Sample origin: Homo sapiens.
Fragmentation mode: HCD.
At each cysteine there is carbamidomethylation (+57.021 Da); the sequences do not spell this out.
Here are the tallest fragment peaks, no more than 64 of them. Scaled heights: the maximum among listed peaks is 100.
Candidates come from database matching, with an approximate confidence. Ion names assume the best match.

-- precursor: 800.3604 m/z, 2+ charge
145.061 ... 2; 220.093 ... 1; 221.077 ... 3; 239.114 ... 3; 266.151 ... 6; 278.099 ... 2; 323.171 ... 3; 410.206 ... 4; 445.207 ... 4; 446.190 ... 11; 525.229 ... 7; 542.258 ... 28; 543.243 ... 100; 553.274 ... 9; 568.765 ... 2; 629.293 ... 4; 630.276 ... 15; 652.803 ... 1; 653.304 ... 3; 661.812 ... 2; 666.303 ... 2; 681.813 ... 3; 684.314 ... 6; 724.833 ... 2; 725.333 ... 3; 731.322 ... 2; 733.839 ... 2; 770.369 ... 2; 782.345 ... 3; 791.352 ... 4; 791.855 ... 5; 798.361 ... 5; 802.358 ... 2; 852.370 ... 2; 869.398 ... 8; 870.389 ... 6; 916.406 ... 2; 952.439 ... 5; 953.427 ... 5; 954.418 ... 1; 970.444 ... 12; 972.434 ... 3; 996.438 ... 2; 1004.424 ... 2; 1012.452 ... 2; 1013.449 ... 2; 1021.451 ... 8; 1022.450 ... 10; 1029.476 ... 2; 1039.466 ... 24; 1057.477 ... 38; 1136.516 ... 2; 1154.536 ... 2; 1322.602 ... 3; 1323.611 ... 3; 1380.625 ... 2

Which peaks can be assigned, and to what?
  221.077 y2
  278.099 y3
  446.190 y5
  543.243 y6
  630.276 y7
  731.322 y8
  802.358 y9
  916.406 y10
  239.114 b2
  553.274 b5
  684.314 b6
  798.361 b7
  869.398 b8
  970.444 b9
  1057.477 b10
  1154.536 b11
  661.812 b13^2+
  733.839 b15^2+
  525.229 y6-H2O
  666.303 b6-H2O
  852.370 b8-NH3
  952.439 b9-H2O
  1039.466 b10-H2O
  1136.516 b11-H2O
  568.765 b11-H2O^2+
  652.803 b13-H2O^2+
  653.304 b13-NH3^2+
  681.813 b14-NH3^2+
  724.833 b15-H2O^2+
  725.333 b15-NH3^2+
  1029.476 a10
  791.352 prec-H2O^2+
  145.061 int. GS
  266.151 int. PPA
  323.171 int. PPAG
  410.206 int. PPAGS
  791.855 prec-H2O^2+ M+1

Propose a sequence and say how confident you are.
THTNVMNATSPPAGSN(deam)
Certainty: 0.99

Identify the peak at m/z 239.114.
The signal at m/z 239.114 corresponds to b2, namely the first 2 residues (TH), charge 1+.

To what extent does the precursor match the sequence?
The m/z should be 800.3570 in theory, so the error is +4.2 ppm.